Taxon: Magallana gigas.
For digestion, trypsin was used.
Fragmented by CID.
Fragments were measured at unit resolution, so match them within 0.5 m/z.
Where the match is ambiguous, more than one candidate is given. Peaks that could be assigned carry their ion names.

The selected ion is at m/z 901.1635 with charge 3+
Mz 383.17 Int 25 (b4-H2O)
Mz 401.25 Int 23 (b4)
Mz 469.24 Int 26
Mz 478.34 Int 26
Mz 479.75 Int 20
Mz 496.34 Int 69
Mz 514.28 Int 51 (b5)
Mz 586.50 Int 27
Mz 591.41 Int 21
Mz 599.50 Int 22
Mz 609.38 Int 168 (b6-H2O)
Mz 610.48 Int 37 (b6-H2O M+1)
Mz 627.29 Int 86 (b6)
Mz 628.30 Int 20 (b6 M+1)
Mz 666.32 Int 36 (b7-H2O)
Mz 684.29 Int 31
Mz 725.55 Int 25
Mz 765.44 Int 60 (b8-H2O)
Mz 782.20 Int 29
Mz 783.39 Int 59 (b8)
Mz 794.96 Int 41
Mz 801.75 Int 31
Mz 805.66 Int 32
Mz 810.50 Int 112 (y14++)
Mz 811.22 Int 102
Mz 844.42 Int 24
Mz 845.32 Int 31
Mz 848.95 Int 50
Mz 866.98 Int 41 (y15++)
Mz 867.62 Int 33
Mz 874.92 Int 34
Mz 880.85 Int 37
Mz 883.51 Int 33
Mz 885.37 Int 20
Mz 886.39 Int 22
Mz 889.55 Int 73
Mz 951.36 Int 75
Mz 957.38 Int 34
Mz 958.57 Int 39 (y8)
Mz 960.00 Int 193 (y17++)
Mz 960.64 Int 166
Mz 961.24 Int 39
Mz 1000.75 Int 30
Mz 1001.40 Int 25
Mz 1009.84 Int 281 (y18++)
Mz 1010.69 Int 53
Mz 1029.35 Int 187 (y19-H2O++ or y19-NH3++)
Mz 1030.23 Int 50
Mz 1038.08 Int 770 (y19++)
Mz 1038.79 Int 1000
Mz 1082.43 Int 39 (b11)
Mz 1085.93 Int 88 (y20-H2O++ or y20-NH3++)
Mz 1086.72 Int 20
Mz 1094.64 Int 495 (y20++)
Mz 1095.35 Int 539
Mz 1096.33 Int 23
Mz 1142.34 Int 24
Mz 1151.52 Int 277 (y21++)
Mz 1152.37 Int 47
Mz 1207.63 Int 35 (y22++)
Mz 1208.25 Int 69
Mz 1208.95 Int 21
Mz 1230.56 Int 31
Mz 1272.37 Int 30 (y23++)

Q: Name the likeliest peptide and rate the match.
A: {"GTELLLGVDALGLNVYDKEDKLTPK": "99%"}